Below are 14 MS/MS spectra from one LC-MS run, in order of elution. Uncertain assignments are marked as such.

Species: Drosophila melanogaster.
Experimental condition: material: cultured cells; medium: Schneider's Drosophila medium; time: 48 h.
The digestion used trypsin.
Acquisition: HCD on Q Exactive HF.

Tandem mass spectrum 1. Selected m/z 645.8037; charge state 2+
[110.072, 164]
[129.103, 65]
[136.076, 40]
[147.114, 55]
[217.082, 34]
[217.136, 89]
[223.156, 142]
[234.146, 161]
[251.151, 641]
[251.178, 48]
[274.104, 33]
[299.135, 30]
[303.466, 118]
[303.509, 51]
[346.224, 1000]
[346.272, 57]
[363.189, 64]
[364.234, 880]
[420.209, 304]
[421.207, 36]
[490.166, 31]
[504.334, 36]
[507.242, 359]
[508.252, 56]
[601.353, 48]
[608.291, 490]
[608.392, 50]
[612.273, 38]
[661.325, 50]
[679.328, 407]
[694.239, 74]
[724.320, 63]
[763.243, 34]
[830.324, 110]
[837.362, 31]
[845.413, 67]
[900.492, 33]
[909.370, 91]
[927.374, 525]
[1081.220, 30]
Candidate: HLIPC[+47.9847]ATSGESK
Probability: 40%
Annotated peaks: 110.072 [imm. H]; 129.103 [y1-H2O]; 147.114 [y1]; 217.082 [internal ES]; 223.156 [a2]; 234.146 [y2]; 251.151 [b2]; 274.104 [internal SGE]; 346.224 [b3-H2O]; 363.189 [y3]; 364.234 [b3]; 420.209 [y4]; 507.242 [y5]; 608.291 [y6]; 679.328 [y7]; 830.324 [y8]; 909.370 [y9-H2O]; 927.374 [y9]

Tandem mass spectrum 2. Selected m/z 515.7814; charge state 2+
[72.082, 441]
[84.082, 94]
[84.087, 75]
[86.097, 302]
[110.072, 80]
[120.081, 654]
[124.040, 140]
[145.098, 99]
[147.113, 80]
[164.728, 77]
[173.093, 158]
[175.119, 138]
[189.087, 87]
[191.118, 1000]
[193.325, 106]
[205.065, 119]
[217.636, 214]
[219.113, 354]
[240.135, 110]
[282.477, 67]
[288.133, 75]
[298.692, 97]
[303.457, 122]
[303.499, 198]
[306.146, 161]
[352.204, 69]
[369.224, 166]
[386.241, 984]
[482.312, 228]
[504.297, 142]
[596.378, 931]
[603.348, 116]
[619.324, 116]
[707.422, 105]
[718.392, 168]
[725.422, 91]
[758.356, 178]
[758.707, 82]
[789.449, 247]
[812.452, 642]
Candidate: AFSEPLPAAK
Probability: 99%
Modifications: none; Formula: C48H75N11O14; Source protein: E1 ubiquitin-activating enzyme (Uba1, Q8T0L3)
Annotated peaks: 84.082 [imm. K-NH3]; 86.097 [imm. L/I]; 120.081 [imm. F]; 147.113 [y1]; 191.118 [a2]; 219.113 [b2]; 240.135 [internal PAA]; 288.133 [b3-H2O]; 298.692 [y6++]; 306.146 [b3]; 386.241 [y4]; 596.378 [y6]; 725.422 [y7]; 812.452 [y8]

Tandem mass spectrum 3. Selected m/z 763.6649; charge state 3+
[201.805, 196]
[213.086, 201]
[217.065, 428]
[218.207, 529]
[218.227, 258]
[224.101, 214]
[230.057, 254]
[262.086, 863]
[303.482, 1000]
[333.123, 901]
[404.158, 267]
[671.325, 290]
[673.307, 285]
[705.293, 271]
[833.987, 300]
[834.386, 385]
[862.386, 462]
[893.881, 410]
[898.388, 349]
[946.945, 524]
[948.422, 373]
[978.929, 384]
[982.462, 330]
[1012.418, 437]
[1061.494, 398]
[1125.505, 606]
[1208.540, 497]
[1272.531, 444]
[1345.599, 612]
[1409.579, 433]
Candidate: M[+15.9949]NAAVDYVHMLNATM[+31.9898]C[+58.0055]AATR
Probability: 35%
Annotated peaks: 262.086 [b2]; 333.123 [b3]; 404.158 [b4]; 705.293 [y12++]; 862.386 [b8-H2O]; 893.881 [y15++]; 978.929 [y17++]; 1272.531 [y11]; 1409.579 [y12]

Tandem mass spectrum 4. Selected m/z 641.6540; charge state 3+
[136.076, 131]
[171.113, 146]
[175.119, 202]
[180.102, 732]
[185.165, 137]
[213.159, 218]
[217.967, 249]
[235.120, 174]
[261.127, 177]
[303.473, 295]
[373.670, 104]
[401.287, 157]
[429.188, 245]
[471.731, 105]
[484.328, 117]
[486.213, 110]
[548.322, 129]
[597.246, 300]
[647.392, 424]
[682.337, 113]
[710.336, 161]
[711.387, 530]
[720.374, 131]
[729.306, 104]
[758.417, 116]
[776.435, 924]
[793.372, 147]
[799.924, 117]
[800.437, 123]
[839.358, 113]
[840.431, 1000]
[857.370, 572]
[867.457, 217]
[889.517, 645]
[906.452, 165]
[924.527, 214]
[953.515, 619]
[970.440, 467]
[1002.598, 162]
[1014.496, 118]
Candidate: LMPHM(diox)SQIIEYM(ox)LLR
Probability: 50%
Next best: LM(diox)PHMSQIIEYM(ox)LLR [35%]
Source protein: Transportin-1 (Tnpo, Q86PD5)
Annotated peaks (top candidate): 136.076 [imm. Y]; 175.119 [y1]; 401.287 [y3]; 429.188 [b7++]; 484.328 [y4-CH4SO]; 548.322 [y4]; 647.392 [y5-CH4SO]; 711.387 [y5]; 729.306 [b6]; 776.435 [y6-CH4SO]; 839.358 [b7-H2O]; 840.431 [y6]; 857.370 [b7]; 889.517 [y7-CH4SO]; 953.515 [y7]; 970.440 [b8]; 1002.598 [y8-CH4SO]

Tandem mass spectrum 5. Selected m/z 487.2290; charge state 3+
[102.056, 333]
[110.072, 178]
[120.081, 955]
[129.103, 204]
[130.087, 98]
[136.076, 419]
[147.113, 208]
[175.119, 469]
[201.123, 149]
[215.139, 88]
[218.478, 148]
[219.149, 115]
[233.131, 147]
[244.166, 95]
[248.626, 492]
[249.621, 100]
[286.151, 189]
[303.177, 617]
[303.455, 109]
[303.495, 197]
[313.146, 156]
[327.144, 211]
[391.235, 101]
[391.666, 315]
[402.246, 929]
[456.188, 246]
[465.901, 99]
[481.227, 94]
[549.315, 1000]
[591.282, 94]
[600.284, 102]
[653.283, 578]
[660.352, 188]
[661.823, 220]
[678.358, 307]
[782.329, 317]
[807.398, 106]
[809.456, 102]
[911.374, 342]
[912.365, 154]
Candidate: MLQIEEEFVQR plus a potassium ion in place of a proton (+37.956 Da), site not determined
Probability: 90%
Source protein: T-complex protein 1 subunit gamma (CCT3, P48605)
Annotated peaks: 102.056 [imm. E]; 120.081 [imm. F]; 175.119 [y1]; 286.151 [y2-NH3]; 303.177 [y2]; 402.246 [y3]; 481.227 [prec-H2O+++]; 549.315 [y4]; 653.283 [b5]; 660.352 [y5-H2O]; 678.358 [y5]; 782.329 [b6]; 807.398 [y6]; 911.374 [b7]

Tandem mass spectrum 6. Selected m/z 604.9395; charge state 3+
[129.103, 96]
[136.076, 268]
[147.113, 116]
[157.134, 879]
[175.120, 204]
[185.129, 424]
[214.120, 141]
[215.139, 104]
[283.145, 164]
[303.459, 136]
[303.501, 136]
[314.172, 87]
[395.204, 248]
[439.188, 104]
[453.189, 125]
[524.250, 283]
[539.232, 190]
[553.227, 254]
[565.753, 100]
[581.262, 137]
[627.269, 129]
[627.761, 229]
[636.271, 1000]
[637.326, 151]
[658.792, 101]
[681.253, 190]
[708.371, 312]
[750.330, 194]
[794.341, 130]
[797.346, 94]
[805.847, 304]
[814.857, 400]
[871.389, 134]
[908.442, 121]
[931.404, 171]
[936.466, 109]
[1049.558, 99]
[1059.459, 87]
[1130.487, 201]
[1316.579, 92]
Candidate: ALELDPNNAEAIEGYR, carrying a calcium ion in place of two protons (+37.947 Da) at an undetermined site
Probability: 90%
Source protein: Stress-induced-phosphoprotein 1 (Stip1, Q9VPN5)
Annotated peaks: 136.076 [imm. Y]; 157.134 [a2]; 175.120 [y1]; 185.129 [b2]; 314.172 [b3]; 395.204 [y3]; 524.250 [y4]; 581.262 [y15+++]; 637.326 [y5]; 708.371 [y6]; 750.330 [y13++]; 805.847 [y14-H2O++]; 814.857 [y14++]; 871.389 [y15++]; 908.442 [y8]

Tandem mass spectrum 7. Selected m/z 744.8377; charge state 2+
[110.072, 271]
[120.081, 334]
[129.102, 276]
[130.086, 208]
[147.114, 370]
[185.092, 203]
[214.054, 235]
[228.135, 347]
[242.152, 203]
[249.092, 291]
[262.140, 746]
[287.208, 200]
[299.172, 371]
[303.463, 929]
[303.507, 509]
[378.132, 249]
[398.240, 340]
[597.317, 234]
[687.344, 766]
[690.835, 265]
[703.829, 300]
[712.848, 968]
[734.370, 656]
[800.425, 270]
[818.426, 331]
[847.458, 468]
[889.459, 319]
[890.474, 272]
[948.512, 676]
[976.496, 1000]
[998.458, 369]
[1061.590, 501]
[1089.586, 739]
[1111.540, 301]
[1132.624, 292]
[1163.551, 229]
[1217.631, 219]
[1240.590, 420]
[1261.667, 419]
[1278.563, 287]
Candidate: TM(ox)ELIEELTEDK + a sodium ion in place of a proton (+21.982 Da) (site open)
Probability: 90%
Source protein: Heat shock protein 83 (Hsp83, P02828)
Annotated peaks: 129.102 [y1-H2O]; 130.086 [y1-NH3]; 147.114 [y1]; 185.092 [b2-CH4SO]; 249.092 [b2]; 262.140 [y2]; 378.132 [b3]; 734.370 [y6]; 998.458 [y8]; 1111.540 [y9]; 1163.551 [b10-CH4SO]; 1240.590 [y10]; 1278.563 [b11-CH4SO]

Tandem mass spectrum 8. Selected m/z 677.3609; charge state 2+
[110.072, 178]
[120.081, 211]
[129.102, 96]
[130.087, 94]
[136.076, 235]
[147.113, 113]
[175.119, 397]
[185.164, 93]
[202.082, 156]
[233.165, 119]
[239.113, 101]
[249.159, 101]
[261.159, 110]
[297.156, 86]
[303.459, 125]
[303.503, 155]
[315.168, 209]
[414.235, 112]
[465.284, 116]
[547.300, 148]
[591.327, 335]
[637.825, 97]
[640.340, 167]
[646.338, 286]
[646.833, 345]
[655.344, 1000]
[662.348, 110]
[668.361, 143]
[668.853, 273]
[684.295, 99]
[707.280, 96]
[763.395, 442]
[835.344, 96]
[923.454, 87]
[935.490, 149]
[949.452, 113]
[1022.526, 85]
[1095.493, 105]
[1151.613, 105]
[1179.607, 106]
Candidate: NSIVVIDATPFR with a sodium ion in place of a proton (+21.982 Da); the site is not settled
Probability: 90%
Source protein: Small ribosomal subunit protein eS8 (RpS8, Q8MLY8)
Annotated peaks: 120.081 [imm. F]; 175.119 [y1]; 202.082 [b2]; 297.156 [b3-H2O]; 315.168 [b3]; 414.235 [b4]; 591.327 [y5]; 668.361 [prec-H2O++]; 668.853 [prec-NH3++]; 763.395 [b7]; 923.454 [y8-NH3]; 935.490 [b9]; 1022.526 [y9-NH3]; 1151.613 [a11]; 1179.607 [b11]

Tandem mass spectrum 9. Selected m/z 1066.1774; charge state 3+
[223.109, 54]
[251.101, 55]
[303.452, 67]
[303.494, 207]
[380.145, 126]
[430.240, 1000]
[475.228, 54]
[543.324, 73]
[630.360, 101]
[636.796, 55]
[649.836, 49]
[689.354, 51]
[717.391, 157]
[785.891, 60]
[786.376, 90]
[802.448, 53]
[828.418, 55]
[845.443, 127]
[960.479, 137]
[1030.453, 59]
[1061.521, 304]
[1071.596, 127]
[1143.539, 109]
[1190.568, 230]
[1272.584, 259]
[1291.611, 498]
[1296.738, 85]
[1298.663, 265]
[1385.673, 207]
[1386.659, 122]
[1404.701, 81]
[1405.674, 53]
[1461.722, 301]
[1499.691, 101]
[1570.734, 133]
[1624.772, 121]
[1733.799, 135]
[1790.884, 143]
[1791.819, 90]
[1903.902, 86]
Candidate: SGANGLYEHTIEINAYGITETDQSSIPTGR picked at isotope +2
Probability: 85%
Next best: SGANGLYEHTIEIN(deam)AYGITETDQSSIPTGR picked at isotope +1 [10%]
Modifications: none; Formula: C136H212N38O51; Source protein: Galactose mutarotase (CG10467-RA, C5WLR2)
Annotated peaks (top candidate): 430.240 [y4]; 543.324 [y5]; 630.360 [y6]; 636.796 [b12++]; 717.391 [y7]; 785.891 [b15++]; 828.418 [y8-NH3]; 845.443 [y8]; 960.479 [y9]; 1030.453 [b10]; 1061.521 [y10]; 1143.539 [b11]; 1190.568 [y11]; 1272.584 [b12]; 1291.611 [y12]; 1385.673 [b13]; 1386.659 [y13-H2O]; 1404.701 [y13]; 1461.722 [y14]; 1499.691 [b14]; 1570.734 [b15]; 1624.772 [y15]; 1733.799 [b16]; 1791.819 [y17-H2O]; 1903.902 [b18]

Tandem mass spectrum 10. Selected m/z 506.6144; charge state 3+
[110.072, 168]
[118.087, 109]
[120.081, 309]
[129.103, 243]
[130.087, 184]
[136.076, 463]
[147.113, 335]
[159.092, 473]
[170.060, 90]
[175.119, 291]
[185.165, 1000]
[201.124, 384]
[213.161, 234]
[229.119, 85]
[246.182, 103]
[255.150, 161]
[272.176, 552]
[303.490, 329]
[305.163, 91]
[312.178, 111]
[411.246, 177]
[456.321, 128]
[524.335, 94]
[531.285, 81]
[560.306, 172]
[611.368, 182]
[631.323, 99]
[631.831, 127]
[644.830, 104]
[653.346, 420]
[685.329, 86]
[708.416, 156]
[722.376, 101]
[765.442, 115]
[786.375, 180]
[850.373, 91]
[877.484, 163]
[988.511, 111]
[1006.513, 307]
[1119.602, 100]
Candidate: LVWIESPTNPLVK with a sodium ion in place of a proton (+21.982 Da) (unlocalised)
Probability: 90%
Source protein: cystathionine gamma-lyase (Cth, O97121)
Annotated peaks: 129.103 [y1-H2O]; 130.087 [y1-NH3]; 147.113 [y1]; 159.092 [imm. W]; 185.165 [a2]; 213.161 [b2]; 246.182 [y2]; 456.321 [y4]; 560.306 [y10++]; 644.830 [y11-NH3++]; 653.346 [y11++]; 988.511 [y9-H2O]; 1006.513 [y9]; 1119.602 [y10]

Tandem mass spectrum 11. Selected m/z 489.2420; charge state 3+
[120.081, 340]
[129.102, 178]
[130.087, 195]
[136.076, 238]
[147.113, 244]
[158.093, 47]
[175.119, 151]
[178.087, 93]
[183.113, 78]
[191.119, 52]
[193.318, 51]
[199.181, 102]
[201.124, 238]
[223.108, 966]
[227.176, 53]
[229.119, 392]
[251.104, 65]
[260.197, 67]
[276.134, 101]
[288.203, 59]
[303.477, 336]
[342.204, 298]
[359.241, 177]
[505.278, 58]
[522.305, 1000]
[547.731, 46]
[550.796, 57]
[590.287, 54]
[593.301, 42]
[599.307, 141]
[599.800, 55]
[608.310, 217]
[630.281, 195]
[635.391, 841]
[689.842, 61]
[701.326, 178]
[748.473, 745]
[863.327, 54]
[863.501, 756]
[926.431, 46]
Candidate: SYDAFLASESLIK plus a sodium ion in place of a proton (+21.982 Da), site not determined
Probability: 35%
Annotated peaks: 120.081 [imm. F]; 129.102 [y1-H2O]; 130.087 [y1-NH3]; 136.076 [imm. Y]; 147.113 [y1]; 223.108 [a2]; 251.104 [b2]; 260.197 [y2]; 550.796 [y10++]; 599.307 [y11-H2O++]; 599.800 [y11-NH3++]; 608.310 [y11++]; 689.842 [y12++]

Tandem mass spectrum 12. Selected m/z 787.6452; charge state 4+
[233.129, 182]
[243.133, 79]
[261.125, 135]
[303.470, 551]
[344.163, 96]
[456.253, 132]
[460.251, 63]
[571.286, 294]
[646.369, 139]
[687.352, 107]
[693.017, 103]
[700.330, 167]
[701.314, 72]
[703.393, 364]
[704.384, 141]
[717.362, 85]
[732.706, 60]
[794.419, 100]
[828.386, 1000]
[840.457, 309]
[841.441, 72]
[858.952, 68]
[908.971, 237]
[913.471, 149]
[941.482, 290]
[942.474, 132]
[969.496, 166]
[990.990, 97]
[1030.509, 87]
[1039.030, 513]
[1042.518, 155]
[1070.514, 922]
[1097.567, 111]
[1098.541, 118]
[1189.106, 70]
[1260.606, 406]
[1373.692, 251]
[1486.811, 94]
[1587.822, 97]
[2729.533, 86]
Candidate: DRLADEQLEPYTQTLLYQEHGPFQVR picked at isotope +1
Probability: 99%
Modifications: none; Formula: C140H212N38O45
Annotated peaks: 233.129 [internal PY-CO]; 243.133 [internal LE]; 261.125 [internal PY]; 456.253 [b4]; 571.286 [b5]; 646.369 [y5]; 687.352 [y11++]; 693.017 [y17+++]; 700.330 [b6]; 703.393 [y6]; 794.419 [y13++]; 828.386 [b7]; 840.457 [y7]; 908.971 [y15++]; 913.471 [a8]; 941.482 [b8]; 969.496 [y8]; 1030.509 [y17-NH3++]; 1039.030 [y17++]; 1042.518 [a9]; 1070.514 [b9]; 1097.567 [y9]; 1260.606 [y10]; 1373.692 [y11]; 1587.822 [y13]

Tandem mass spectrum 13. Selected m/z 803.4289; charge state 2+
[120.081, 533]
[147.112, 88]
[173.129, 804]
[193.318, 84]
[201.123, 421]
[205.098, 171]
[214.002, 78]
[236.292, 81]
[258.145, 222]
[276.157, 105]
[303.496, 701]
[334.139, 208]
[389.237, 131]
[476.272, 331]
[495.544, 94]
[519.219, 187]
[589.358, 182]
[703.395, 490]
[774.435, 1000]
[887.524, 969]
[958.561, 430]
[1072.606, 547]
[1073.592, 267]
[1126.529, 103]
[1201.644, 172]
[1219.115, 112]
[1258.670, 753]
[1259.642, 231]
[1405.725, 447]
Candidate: SIFGENALANLSIEK
Probability: 99%
Modifications: none; Formula: C71H116N18O24; Source protein: Coatomer subunit beta (betaCOP, P45437)
Annotated peaks: 120.081 [imm. F]; 147.112 [y1]; 173.129 [a2]; 201.123 [b2]; 205.098 [internal FG]; 258.145 [y2-H2O]; 276.157 [y2]; 334.139 [internal FGE]; 389.237 [y3]; 476.272 [y4]; 589.358 [y5]; 703.395 [y6]; 774.435 [y7]; 887.524 [y8]; 958.561 [y9]; 1072.606 [y10]; 1201.644 [y11]; 1258.670 [y12]; 1405.725 [y13]

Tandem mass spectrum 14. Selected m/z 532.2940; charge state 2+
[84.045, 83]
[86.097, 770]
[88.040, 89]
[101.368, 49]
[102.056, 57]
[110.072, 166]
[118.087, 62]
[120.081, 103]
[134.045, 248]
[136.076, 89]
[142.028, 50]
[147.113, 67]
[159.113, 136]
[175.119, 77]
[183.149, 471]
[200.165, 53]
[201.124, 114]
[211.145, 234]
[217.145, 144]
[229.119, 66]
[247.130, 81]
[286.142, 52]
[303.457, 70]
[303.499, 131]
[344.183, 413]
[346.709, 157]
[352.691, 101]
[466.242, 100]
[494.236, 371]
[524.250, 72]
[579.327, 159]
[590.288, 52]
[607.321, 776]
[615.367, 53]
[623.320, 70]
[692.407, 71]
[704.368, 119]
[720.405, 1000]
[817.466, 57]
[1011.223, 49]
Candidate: DLQHLLPID
Probability: 99%
Modifications: none; Formula: C48H78N12O15
Annotated peaks: 84.045 [imm. Q-NH3]; 86.097 [imm. L/I]; 88.040 [a1]; 110.072 [imm. H]; 134.045 [y1]; 183.149 [internal LP-CO]; 201.124 [a2]; 211.145 [internal LP]; 229.119 [b2]; 247.130 [y2]; 344.183 [y3]; 466.242 [a4]; 494.236 [b4]; 579.327 [a5]; 607.321 [b5]; 692.407 [a6]; 720.405 [b6]; 817.466 [b7]